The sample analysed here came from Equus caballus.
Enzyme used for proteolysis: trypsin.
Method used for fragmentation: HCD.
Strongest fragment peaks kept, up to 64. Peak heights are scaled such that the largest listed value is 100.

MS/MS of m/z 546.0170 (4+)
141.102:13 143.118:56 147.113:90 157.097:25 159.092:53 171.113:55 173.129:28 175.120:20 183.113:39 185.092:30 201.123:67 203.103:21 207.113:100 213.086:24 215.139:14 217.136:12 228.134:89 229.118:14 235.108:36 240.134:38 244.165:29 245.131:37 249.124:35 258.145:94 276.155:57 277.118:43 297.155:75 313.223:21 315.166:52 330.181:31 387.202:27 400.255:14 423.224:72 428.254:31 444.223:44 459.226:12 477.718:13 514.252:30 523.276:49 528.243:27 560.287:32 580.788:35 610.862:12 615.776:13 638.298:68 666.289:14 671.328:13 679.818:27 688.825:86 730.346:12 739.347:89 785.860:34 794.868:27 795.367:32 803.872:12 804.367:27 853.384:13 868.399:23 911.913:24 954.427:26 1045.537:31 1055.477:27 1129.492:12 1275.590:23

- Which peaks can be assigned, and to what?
  147.113 -> y_1 +K | 276.155 -> y_2 +E | 423.224 -> y_3 +F | 560.287 -> y_4 +H | 1045.537 -> y_8 | 523.276 -> y_8^2 | 580.788 -> y_9^2 +D | 1275.590 -> y_10 +D | 638.298 -> y_10^2 | 688.825 -> y_11^2 +T | 739.347 -> y_12^2 +T | 803.872 -> y_13^2 +E | 171.113 -> b_2 +IG | 228.134 -> b_3 +G | 428.254 -> b_5 +LS | 258.145 -> y_2-H2O | 679.818 -> y_11-H2O^2 | 730.346 -> y_12-H2O^2 | 794.868 -> y_13-H2O^2 | 795.367 -> y_13-NH3^2 | 868.399 -> y_14-H2O^2 | 911.913 -> y_15-H2O^2 | 143.118 -> a_2 | 400.255 -> a_5 | 173.129 -> internal-LS-CO | 183.113 -> internal-LS-H2O | 185.092 -> internal-TT-H2O | 201.123 -> internal-LS | 203.103 -> internal-TT | 207.113 -> internal-SF-CO | 235.108 -> internal-SF | 249.124 -> internal-FE-CO | 277.118 -> internal-FE | 315.166 -> internal-GGLS

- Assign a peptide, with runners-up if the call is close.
  - IGGLSFETTDDSLREHFEK (prob. 0.99)

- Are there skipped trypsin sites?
  Yes, 1; the enzyme did not cut after R14.

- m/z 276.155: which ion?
  That's y_2 at m/z 276.155, in other words the last 2 residues (EK), charge 1+.